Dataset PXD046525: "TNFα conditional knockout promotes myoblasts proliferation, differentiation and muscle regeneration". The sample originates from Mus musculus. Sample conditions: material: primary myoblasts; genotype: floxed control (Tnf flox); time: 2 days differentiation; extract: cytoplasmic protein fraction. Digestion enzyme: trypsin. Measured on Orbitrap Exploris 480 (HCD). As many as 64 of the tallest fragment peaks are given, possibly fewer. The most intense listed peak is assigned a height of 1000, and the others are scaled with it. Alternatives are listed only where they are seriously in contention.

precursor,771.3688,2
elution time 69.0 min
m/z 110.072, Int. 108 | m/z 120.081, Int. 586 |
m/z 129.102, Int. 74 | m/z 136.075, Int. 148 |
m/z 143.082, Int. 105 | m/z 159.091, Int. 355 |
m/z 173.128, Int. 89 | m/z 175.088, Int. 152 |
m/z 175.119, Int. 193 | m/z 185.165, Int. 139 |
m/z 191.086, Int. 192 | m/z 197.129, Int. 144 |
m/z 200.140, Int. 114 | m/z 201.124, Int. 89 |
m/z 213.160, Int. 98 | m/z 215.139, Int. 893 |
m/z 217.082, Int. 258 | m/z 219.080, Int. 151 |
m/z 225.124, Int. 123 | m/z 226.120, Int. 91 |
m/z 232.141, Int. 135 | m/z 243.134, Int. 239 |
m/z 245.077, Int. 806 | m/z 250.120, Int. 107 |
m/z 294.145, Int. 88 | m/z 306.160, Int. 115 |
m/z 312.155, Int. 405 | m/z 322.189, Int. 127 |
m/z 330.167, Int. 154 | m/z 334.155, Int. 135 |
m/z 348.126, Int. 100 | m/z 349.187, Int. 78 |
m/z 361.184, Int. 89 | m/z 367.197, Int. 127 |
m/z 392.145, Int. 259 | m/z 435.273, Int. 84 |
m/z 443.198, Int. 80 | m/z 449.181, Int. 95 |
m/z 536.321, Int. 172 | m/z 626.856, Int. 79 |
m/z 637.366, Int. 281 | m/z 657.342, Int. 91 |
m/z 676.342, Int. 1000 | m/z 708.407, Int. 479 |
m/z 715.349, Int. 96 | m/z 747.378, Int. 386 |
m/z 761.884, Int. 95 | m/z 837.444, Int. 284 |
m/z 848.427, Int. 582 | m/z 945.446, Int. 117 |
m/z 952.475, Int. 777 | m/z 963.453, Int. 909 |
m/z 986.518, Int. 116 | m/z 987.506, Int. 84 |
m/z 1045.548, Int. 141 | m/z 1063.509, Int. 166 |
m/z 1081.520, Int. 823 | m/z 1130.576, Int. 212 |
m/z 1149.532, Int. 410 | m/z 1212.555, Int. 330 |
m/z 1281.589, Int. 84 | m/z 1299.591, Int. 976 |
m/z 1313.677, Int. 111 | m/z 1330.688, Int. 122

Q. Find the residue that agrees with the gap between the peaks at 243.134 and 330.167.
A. The gap comes to 87.033. The residue that fits is serine (S), residue mass 87.032.

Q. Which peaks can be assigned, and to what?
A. [(175.12, "y(1) +R"), (322.19, "y(2) +F"), (435.27, "y(3) +L"), (536.32, "y(4) +T"), (637.37, "y(5) +T"), (708.41, "y(6) +A"), (837.44, "y(7) +E"), (952.48, "y(8) +D"), (1081.52, "y(9) +E"), (1212.56, "y(10) +M"), (1299.59, "y(11) +S"), (243.13, "b(2) +EI"), (330.17, "b(3) +S"), (1063.51, "y(9)-18"), (1281.59, "y(11)-18"), (225.12, "b(2)-18"), (312.16, "b(3)-18"), (443.20, "b(4)-18"), (215.14, "a(2)"), (173.13, "internal-IS-28"), (191.09, "internal-SM-28"), (201.12, "internal-IS"), (217.08, "internal-ED-28"), (219.08, "internal-SM"), (245.08, "internal-ED"), (348.13, "internal-SME"), (120.08, "imm(F)")]

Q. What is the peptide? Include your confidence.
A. EISMEDEATTLFR
Probability: 90%